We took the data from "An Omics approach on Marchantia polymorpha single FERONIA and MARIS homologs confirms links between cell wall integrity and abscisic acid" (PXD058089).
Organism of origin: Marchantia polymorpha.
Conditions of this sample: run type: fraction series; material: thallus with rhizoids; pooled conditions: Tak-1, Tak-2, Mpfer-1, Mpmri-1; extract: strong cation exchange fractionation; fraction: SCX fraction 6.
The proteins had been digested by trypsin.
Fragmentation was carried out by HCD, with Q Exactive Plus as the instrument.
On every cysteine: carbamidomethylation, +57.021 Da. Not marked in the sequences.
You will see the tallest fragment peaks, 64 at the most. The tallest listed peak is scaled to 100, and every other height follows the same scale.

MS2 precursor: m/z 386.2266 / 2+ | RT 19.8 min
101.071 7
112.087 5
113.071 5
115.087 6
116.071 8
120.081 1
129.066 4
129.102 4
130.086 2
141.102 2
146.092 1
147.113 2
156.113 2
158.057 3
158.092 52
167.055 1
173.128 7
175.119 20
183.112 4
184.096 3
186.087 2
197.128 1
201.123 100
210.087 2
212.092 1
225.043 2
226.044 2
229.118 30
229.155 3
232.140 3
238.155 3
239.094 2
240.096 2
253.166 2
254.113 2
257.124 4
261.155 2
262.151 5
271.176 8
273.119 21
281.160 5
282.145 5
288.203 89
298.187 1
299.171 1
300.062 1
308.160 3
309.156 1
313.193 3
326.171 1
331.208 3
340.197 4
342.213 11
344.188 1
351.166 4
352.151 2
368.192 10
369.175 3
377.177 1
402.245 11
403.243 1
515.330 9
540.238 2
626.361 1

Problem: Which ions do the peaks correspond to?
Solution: y1 +R at 175.12 | y2 +G at 232.14 | y3 +V at 331.21 | y4 +A at 402.25 | y5 +I at 515.33 | b2 +AG at 129.07 | b3 +Q at 257.12 | y1-NH3 at 158.09 | y6-NH3 at 626.36 | b3-NH3 at 240.10 | a2 at 101.07 | internal GQI at 299.17 | imm. R-NH3 at 112.09

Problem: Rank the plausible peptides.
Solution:
1. AGQIAVGR - 99%